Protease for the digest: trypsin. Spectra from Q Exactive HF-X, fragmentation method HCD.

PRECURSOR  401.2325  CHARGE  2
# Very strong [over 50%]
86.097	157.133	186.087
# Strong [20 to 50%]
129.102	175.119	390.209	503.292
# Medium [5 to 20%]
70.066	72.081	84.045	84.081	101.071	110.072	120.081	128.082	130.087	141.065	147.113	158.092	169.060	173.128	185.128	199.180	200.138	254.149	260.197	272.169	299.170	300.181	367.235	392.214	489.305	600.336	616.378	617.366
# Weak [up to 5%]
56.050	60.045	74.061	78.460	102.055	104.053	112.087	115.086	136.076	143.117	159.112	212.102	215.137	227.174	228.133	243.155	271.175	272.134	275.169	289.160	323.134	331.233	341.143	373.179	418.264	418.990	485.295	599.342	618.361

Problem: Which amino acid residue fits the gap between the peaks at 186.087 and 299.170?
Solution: It works out to 113.083, which fits leucine or isoleucine (L/I) (residue mass 113.084).

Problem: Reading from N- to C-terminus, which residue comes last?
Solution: Arginine (R)

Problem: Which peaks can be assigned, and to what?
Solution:
* 175.119 = y1
* 289.160 = y2
* 390.209 = y3
* 503.292 = y4
* 616.378 = y5
* 186.087 = b2
* 299.170 = b3
* 272.134 = y2-NH3
* 373.179 = y3-NH3
* 300.181 = y5-NH3 2+
* 169.060 = b2-NH3
* 158.092 = a2
* 271.175 = a3
* 199.180 = internal IL-CO
* 200.138 = internal NI-CO
* 215.137 = internal LT
* 227.174 = internal IL
* 228.133 = internal NI
* 74.061 = Imm-T
* 86.097 = Imm-L/I
* 112.087 = Imm-R-NH3

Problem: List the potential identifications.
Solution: ANILTNR (almost certain, 99%)

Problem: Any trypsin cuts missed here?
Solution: Missed cleavages: none.

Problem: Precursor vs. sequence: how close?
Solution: The m/z calculates to 401.2325, so the error is 0.0 ppm.

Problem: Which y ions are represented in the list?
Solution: y1, y2, y3, y4 and y5.

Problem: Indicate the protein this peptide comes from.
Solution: Mid1-interacting protein 1 (MID1IP1, Q9NPA3), residues 165 to 171.